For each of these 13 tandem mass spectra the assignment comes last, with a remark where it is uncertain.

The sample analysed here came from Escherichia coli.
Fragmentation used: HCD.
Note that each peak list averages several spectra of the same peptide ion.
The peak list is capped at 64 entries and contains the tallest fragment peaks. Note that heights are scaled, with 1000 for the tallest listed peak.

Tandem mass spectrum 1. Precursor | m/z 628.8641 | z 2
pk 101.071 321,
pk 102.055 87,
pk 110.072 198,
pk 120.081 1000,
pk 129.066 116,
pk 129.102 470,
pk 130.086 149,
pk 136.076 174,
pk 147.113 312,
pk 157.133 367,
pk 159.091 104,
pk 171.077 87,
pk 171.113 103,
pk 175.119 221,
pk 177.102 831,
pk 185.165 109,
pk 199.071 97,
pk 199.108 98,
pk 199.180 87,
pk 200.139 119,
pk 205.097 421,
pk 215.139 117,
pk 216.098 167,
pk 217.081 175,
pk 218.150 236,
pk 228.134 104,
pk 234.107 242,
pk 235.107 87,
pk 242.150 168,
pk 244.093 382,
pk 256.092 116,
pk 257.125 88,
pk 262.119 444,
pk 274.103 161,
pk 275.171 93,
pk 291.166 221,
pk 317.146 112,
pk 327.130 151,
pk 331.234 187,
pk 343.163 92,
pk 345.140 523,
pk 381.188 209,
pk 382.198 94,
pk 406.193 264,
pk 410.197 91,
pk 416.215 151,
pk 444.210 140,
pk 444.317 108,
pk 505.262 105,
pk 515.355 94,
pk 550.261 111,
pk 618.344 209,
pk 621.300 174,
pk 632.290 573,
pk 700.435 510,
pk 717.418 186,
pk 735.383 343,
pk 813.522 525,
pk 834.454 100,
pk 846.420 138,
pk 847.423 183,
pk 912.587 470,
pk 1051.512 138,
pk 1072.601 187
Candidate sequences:
- TN[Deamidated]QVLGQALLAK (prob. 99%)
Theoretical neutral mass: 1255.7136 Da
Explained intensity: 35%
Protein's organism: Escherichia coli
Order not fixed by the main ion series: T1-N2, G6-Q7
Ion assignments:
y1	147.11
y2	218.15
y3	331.23
y4	444.32
y5	515.36
y7	700.44
y8	813.52
y9	912.59
b2	217.08
b3	345.14
b4	444.21
y1-H2O	129.10
y1-NH3	130.09
y2-H2O	200.14
b2-H2O	199.07
b3-H2O	327.13
a3	317.15
a4	416.22
int. GQA	257.13
int. N[Deamidated]QV	343.16
imm. Q	101.07

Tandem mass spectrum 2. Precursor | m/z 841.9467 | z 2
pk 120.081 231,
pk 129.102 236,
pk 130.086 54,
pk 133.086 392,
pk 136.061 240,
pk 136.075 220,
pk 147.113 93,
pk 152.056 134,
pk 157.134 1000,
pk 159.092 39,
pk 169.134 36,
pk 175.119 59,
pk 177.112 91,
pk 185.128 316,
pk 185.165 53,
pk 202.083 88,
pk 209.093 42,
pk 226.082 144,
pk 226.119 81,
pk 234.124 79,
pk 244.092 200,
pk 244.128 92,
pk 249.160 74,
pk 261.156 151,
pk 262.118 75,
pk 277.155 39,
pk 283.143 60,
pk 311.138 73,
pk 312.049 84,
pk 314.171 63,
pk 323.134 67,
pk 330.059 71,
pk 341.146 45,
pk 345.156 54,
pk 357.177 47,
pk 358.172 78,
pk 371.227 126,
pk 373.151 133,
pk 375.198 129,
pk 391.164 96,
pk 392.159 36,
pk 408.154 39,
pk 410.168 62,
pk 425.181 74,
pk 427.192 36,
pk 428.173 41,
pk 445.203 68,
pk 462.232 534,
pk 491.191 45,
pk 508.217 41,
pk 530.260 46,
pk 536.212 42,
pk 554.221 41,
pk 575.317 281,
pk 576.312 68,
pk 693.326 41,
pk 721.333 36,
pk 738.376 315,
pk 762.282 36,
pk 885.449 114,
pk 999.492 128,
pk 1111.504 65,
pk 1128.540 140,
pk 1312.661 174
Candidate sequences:
- TLRAIENFYISNNK (prob. 99%)
Theoretical neutral mass: 1681.8788 Da
Explained intensity: 46%
Protein's organism: Escherichia coli
Order not fixed by the main ion series: T1-R3, A4-I5
Ion assignments:
y1	147.11
y2	261.16
y3	375.20
y4	462.23
y5	575.32
y6	738.38
y7	885.45
y8	999.49
y9	1128.54
y11	1312.66
y1-H2O	129.10
y1-NH3	130.09
y2-NH3	244.13
y3-NH3	358.17
y4-NH3	445.20
y9-NH3	1111.50
int. AIE	314.17
int. IEN	357.18
int. ENF-H2O	373.15
int. ENF	391.16
int. NFY	425.18
int. ENFY	554.22
imm. F	120.08
imm. Y	136.08
y5 iso1	576.31

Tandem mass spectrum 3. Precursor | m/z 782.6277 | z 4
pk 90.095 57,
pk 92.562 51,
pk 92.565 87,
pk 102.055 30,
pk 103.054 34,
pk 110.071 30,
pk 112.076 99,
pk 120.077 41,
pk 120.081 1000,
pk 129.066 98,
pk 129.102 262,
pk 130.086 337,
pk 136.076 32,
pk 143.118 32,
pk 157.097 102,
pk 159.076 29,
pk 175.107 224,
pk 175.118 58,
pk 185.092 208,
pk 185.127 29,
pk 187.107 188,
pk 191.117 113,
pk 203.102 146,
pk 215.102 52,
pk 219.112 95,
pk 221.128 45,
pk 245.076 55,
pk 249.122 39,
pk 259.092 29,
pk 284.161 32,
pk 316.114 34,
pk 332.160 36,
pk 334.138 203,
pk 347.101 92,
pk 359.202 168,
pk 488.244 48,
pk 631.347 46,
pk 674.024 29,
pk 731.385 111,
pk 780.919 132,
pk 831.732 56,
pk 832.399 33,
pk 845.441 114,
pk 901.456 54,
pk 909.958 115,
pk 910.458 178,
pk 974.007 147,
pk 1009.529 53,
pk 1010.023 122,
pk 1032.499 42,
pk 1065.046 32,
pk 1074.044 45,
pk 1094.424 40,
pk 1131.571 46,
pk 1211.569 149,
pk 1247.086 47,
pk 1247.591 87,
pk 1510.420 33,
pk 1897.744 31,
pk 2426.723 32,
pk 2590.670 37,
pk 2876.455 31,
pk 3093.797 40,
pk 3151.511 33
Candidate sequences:
- TTFADVAGCDEAKEEVAELVEYLREPSR (prob. 99%)
Theoretical neutral mass: 3126.4816 Da
Explained intensity: 75%
Protein's organism: Escherichia coli
Order not fixed by the main ion series: F3-V6, G8-C9, A17-E18, L19-R24, P26-S27
Ion assignments:
y1	175.12
y3	359.20
y4	488.24
y10++	631.35
y12++	731.39
y13++	780.92
y14++	845.44
y15++	909.96
y16++	974.01
y17++	1009.53
y18++	1074.04
y19++	1131.57
y21++	1211.57
y22++	1247.09
y22+++	831.73
b2	203.10
y8-NH3	1032.50
y15-NH3++	901.46
y18-H2O++	1065.05
b2-H2O	185.09
b3-H2O	332.16
a2	175.11
int. AG	129.07
int. DV-CO	187.11
int. FA-CO	191.12
int. DV	215.10
int. FA	219.11
int. TF-CO	221.13
int. DE	245.08
int. TF	249.12
int. EE	259.09
int. DEA	316.11
int. FAD	334.14
int. AGCD	347.10
imm. E	102.06
imm. F	120.08
imm. Y	136.08
y15++ iso1	910.46
y17++ iso1	1010.02
y22++ iso1	1247.59

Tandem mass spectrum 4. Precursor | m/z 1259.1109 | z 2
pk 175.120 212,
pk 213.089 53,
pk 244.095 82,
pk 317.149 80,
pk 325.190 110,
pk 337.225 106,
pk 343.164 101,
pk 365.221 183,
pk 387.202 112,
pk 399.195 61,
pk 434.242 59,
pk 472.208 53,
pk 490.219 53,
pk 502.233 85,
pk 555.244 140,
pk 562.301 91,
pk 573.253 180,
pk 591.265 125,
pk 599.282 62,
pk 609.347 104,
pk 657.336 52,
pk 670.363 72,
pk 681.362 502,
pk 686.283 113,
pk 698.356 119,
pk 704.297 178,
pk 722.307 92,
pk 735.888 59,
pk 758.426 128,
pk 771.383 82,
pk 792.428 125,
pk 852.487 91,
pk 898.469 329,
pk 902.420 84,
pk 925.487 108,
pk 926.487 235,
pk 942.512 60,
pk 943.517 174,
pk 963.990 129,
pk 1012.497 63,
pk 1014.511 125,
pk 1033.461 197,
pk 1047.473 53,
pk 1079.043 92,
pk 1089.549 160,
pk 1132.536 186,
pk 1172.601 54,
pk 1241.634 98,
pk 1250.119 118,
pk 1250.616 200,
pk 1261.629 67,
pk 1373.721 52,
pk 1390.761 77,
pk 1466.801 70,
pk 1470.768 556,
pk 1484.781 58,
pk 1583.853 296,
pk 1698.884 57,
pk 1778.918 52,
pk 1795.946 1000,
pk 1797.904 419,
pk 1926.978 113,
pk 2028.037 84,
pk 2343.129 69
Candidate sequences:
- SSSVETMPDLPLKVMMNVGNPDR (prob. 99%)
Theoretical neutral mass: 2516.2073 Da
Explained intensity: 59%
Protein's organism: Escherichia coli
Order not fixed by the main ion series: S1-V4, L12-K13, V18-N20, P21-D22
Ion assignments:
y1	175.12
y3	387.20
y6	657.34
y7	771.38
y8	902.42
y9	1033.46
y10	1132.54
y12	1373.72
y13	1470.77
y13++	735.89
y14	1583.85
y14++	792.43
y15	1698.88
y16	1795.95
y16++	898.47
y17	1926.98
y17++	963.99
y18	2028.04
y18++	1014.51
y19++	1079.04
b5	490.22
b6	591.27
b7	722.31
b10	1047.47
b14	1484.78
b22	2343.13
y16-NH3	1778.92
b3-H2O	244.10
b4-H2O	343.16
b5-H2O	472.21
b6-H2O	573.25
b7-H2O	704.30
precursor-H2O++	1250.12
precursor-NH3++	1250.62
int. PD	213.09

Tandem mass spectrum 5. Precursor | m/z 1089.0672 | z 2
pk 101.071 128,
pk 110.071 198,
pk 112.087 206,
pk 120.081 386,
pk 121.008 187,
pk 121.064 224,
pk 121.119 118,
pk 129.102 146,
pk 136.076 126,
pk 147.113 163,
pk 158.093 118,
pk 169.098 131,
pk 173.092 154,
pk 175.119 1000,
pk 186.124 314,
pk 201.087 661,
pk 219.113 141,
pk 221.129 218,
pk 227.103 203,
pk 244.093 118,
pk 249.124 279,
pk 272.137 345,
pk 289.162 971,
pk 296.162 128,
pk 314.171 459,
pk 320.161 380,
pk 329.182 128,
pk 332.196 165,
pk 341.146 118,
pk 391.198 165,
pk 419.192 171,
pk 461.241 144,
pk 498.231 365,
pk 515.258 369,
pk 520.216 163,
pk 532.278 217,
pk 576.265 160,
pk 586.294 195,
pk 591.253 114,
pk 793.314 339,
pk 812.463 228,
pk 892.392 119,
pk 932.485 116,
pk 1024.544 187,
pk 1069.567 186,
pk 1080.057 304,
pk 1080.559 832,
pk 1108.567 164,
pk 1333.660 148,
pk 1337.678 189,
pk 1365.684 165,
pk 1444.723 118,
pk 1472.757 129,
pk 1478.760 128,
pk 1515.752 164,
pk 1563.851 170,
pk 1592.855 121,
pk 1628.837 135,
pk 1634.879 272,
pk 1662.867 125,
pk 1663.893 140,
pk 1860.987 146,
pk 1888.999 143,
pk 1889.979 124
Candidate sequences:
- TFAAVGALIGSLALVGC[Carbamidomethyl]GQDEK (prob. 90%)
Theoretical neutral mass: 2176.1198 Da
Explained intensity: 28%
Protein's organism: Escherichia coli
Order not fixed by the main ion series: T1-F2, V5-I9, G10-L14, G16-C17, G18-E21
Ion assignments:
y1	147.11
y5	576.27
y7	793.31
y8	892.39
y13	1333.66
b2	249.12
b3	320.16
b4	391.20
y1-H2O	129.10
y11-H2O++	586.29
a2	221.13
precursor-H2O++	1080.06
precursor-NH3++	1080.56
int. GSLA	329.18
imm. Q	101.07
imm. F	120.08

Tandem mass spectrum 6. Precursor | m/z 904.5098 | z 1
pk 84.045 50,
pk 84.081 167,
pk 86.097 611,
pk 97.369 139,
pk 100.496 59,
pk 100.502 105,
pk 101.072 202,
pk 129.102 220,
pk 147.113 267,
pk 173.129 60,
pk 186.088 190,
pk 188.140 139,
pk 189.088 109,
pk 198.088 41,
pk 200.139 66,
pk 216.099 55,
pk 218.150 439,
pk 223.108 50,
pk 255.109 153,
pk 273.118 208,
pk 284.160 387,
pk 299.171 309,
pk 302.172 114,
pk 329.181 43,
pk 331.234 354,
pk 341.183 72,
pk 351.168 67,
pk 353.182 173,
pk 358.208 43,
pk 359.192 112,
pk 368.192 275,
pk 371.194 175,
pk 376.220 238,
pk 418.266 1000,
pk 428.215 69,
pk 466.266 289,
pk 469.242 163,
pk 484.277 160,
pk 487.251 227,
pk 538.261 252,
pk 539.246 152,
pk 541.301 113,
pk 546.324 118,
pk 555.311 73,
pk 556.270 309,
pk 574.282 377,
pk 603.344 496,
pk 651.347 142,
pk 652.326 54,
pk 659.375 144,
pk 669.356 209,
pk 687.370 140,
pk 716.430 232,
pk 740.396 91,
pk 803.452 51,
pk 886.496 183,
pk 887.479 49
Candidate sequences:
- TSLGQSIAK (prob. 99%)
Theoretical neutral mass: 903.5025 Da
Explained intensity: 70%
Protein's organism: Escherichia coli
Order not fixed by the main ion series: T1-S2
Ion assignments:
y1	147.11
y2	218.15
y3	331.23
y4	418.27
y5	546.32
y6	603.34
y7	716.43
b2	189.09
b3	302.17
b4	359.19
b5	487.25
b6	574.28
b7	687.37
y1-H2O	129.10
y2-H2O	200.14
b4-H2O	341.18
b5-H2O	469.24
b6-H2O	556.27
b7-H2O	669.36
b8-H2O	740.40
a7	659.38
precursor-H2O	886.50
precursor-NH3	887.48
int. GQ	186.09
int. QS-H2O	198.09
int. QS	216.10
int. GQS-H2O	255.11
int. GQS	273.12
int. LGQ	299.17
int. QSI	329.18
imm. Q-NH3	84.05
imm. K-NH3	84.08
imm. L/I	86.10
imm. Q	101.07

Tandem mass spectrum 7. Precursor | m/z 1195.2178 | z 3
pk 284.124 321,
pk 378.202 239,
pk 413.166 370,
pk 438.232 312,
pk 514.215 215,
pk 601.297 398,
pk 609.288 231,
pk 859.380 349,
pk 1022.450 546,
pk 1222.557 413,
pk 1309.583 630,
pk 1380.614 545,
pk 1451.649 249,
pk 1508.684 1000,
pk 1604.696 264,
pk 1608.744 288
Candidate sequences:
- TLYPDAETIKN[Deamidated]GEWQNDVGAASSIYEEYYQK (prob. 75%)
- TLYPDAETIKNGEWQN[Deamidated]DVGAASSIYEEYYQK (prob. 15%)
Protein's organism: Escherichia coli
Ion assignments for the first candidate:
y3	438.23
y4	601.30
y6	859.38
y7	1022.45
y9	1222.56
y10	1309.58
y11	1380.61
y12	1451.65
y13	1508.68
b3	378.20
int. PDA	284.12
int. PDAE	413.17
int. PDAET	514.22

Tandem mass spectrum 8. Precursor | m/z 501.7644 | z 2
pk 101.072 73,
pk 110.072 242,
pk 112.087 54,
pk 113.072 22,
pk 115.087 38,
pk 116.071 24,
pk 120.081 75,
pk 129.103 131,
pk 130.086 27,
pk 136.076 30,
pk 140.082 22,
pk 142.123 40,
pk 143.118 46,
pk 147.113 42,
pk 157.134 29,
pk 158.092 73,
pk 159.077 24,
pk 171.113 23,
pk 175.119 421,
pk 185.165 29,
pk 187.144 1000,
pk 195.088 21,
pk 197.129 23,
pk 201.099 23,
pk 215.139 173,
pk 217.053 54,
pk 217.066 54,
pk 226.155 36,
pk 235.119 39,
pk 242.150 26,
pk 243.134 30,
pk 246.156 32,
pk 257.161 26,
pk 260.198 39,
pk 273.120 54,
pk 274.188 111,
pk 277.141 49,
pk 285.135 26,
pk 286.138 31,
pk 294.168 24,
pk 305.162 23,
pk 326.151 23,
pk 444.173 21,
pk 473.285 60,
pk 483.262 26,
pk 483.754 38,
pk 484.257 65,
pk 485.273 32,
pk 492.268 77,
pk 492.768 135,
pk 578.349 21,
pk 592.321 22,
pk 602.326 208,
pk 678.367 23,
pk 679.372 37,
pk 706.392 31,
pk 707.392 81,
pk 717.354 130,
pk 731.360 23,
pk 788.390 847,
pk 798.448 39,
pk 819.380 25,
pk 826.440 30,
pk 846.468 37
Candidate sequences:
- TIADEQVAR (prob. 99%)
Theoretical neutral mass: 1001.5142 Da
Explained intensity: 59%
Order not fixed by the main ion series: T1-I2, Q6-V7
Ion assignments:
y1	175.12
y2	246.16
y4	473.29
y5	602.33
y6	717.35
y7	788.39
b2	215.14
y1-NH3	158.09
b2-H2O	197.13
a2	187.14
int. VA-CO	143.12
int. VA	171.11
int. ADEQ	444.17
imm. Q	101.07
imm. R-NH3	112.09

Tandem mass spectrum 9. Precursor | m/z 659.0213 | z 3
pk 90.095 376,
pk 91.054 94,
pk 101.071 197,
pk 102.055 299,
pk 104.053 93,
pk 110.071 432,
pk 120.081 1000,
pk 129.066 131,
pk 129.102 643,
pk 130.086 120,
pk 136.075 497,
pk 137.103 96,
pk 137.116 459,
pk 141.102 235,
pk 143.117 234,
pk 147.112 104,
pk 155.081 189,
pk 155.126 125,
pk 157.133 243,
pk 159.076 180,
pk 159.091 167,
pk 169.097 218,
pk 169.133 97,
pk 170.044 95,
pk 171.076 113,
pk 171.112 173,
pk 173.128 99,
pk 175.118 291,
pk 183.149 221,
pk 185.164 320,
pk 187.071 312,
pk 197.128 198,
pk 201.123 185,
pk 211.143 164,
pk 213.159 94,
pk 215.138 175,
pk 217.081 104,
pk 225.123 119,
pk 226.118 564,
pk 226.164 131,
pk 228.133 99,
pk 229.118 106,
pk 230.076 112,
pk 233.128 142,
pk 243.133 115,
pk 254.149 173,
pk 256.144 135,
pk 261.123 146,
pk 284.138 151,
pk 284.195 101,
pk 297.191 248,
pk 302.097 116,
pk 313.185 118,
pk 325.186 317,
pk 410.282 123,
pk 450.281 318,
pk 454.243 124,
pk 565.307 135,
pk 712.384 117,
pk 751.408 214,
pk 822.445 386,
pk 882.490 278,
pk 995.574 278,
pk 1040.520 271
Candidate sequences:
- TDPLKALDDAIASVDKFR (prob. 90%)
Theoretical neutral mass: 1974.0422 Da
Explained intensity: 20%
Protein's organism: Escherichia coli
Order not fixed by the main ion series: T1-D2, P3-A10, S13-V14, K16-F17
Ion assignments:
y1	175.12
y3	450.28
y4	565.31
y6	751.41
y7	822.45
b2	217.08
b10	1040.52
imm. F	120.08

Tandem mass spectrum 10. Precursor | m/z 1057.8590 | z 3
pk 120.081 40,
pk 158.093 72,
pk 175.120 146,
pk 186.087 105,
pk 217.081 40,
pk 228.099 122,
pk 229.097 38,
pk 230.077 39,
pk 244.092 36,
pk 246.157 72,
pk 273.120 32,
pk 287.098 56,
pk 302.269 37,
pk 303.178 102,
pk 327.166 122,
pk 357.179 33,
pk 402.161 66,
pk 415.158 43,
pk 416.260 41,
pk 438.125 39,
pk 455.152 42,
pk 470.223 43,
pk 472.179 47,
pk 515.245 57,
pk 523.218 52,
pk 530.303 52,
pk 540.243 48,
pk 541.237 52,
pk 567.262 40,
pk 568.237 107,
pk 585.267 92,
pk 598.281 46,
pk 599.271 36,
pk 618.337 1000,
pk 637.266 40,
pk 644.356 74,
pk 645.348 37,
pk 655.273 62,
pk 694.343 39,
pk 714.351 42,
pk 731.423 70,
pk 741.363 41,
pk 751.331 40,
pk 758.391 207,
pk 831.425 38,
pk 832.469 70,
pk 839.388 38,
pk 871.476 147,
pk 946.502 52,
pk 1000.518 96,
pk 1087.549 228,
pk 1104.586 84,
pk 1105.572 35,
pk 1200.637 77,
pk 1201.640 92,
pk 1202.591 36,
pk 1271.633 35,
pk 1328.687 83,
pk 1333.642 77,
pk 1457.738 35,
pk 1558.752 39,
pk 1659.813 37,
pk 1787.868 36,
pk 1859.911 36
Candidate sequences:
- TQAARN[Deamidated]ANDGISLAQTTEGALSEINNNLQR (prob. 90%)
- TQAARNAN[Deamidated]DGISLAQTTEGALSEINNNLQR (prob. 10%)
Theoretical neutral mass: 3170.5552 Da
Explained intensity: 35%
Order not fixed by the main ion series: T1-A7, N8-A14, G19-A20
Ion assignments for the first candidate:
y1	175.12
y2	303.18
y3	416.26
y4	530.30
y5	644.36
y6	758.39
y7	871.48
y8	1000.52
y9	1087.55
y10	1200.64
y12	1328.69
y13	1457.74
y14	1558.75
y15	1659.81
y16	1787.87
b7	714.35
y1-NH3	158.09
y6-NH3	741.36
int. NDG	287.10
int. EIN	357.18
y5 iso1	645.35
y10 iso1	1201.64

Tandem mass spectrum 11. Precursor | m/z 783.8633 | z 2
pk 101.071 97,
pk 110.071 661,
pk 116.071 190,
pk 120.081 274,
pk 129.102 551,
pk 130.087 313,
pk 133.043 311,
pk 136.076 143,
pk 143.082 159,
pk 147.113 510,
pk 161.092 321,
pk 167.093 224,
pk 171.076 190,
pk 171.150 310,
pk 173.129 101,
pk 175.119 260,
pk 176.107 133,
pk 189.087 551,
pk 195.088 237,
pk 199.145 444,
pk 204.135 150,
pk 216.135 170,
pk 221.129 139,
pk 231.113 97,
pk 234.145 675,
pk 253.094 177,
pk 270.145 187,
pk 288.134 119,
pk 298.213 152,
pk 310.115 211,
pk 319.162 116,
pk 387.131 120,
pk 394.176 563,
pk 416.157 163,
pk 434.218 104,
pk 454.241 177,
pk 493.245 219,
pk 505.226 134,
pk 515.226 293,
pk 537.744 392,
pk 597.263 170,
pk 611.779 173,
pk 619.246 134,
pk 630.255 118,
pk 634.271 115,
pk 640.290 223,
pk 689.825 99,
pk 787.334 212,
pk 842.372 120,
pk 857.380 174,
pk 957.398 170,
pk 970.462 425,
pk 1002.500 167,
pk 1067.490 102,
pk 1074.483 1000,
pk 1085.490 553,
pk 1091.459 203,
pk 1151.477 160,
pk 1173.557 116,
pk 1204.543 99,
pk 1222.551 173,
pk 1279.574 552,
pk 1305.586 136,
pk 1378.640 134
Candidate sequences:
- STVGHDLNLDVC[Carbamidomethyl]SK with a sodium ion in place of a proton (+21.982 Da); the site is not settled (prob. 99%)
Protein's organism: Escherichia coli
Ion assignments:
y1	147.11
y2	234.15
y3	394.18
y4	493.25
y5	630.26
y7	857.38
y8	970.46
y9	1085.49
y10	1222.55
y10++	611.78
y11	1279.57
y11++	640.29
y12	1378.64
y12++	689.83
b2	189.09
b6	597.26
b10	1074.48
b10++	537.74
b11	1173.56
y1-H2O	129.10
y1-NH3	130.09
y2-H2O	216.14
y9-H2O	1067.49
y10-H2O	1204.54
b2-H2O	171.08
b3-H2O	270.15
a2	161.09
int. GH-CO	167.09
int. GH	195.09
int. HD	253.09
int. GHD	310.12
imm. H	110.07
imm. C(cam)	133.04

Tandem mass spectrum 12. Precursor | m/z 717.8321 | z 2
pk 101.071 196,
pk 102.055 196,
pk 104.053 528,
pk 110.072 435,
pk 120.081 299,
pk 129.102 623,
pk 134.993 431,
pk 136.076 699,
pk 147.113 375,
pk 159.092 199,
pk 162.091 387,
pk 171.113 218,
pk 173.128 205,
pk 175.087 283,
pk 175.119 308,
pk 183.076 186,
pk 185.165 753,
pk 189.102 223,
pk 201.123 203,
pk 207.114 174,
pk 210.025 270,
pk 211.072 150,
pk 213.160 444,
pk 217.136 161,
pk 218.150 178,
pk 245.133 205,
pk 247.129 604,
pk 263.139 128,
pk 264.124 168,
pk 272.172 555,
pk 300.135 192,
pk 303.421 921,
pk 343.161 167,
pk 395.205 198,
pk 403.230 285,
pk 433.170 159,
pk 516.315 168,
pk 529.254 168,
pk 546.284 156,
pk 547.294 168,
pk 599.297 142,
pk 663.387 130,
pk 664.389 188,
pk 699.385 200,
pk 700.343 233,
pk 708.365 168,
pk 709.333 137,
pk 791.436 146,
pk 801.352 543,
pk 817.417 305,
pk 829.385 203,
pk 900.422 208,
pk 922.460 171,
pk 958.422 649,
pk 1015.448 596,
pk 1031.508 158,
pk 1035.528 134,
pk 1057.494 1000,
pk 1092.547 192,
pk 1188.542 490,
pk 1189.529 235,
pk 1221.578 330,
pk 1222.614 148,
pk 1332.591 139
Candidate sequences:
- TVNFHTEEVMLD (prob. 99%)
Theoretical neutral mass: 1433.6497 Da
Explained intensity: 30%
Order not fixed by the main ion series: T1-V2, N3-H5, L11-D12
Ion assignments:
y2	247.13
b2	201.12
b5	599.30
b6	700.34
b7	829.39
b8	958.42
b9	1057.49
b9++	529.25
b10	1188.54
a2	173.13
precursor-NH3++	709.33
imm. E	102.06
imm. M	104.05
imm. H	110.07
imm. F	120.08
b10 iso1	1189.53

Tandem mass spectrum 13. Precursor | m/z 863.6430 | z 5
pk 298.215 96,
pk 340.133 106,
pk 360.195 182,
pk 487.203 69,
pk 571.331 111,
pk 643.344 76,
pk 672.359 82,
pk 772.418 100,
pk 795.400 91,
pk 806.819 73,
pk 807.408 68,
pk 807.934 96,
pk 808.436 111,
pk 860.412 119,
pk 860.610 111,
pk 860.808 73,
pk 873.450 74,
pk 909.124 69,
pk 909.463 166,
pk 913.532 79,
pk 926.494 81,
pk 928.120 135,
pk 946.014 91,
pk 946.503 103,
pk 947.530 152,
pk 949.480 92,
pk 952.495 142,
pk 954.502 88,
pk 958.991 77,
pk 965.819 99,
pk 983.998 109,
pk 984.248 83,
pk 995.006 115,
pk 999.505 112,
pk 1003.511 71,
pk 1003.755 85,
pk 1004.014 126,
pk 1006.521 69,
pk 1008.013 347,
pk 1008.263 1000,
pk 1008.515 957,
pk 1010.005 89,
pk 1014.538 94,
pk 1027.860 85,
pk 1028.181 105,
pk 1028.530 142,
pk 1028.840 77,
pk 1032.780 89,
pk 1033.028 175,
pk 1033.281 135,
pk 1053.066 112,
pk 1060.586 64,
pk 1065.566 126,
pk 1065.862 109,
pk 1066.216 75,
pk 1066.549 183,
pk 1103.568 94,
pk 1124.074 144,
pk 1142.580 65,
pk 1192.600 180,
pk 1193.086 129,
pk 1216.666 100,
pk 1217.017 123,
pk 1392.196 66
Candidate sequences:
- SVVPTEAGEHLLSVLGPMLHDIDSAMASLSDLQNRPSGTIR (prob. 90%)
Theoretical neutral mass: 4313.1784 Da
Explained intensity: 28%
Protein's organism: Escherichia coli
Order not fixed by the main ion series: S1-L11, S13-V14, P17-M18, S24-A25, S28-L29, S30-D31, L32-R41
Ion assignments:
y10++	571.33
y12++	672.36
y14++	772.42
y15++	807.93
y16++	873.45
y18++	952.50
y19++	1010.01
y20++	1066.55
y21++	1124.07
y22++	1192.60
y22+++	795.40
y25+++	909.12
y26+++	928.12
y27+++	965.82
y29+++	1027.86
y30+++	1065.57
b18++	909.46
y15++ iso1	808.44
y29+++ iso1	1028.18
y29+++ iso2	1028.53
y22++ iso1	1193.09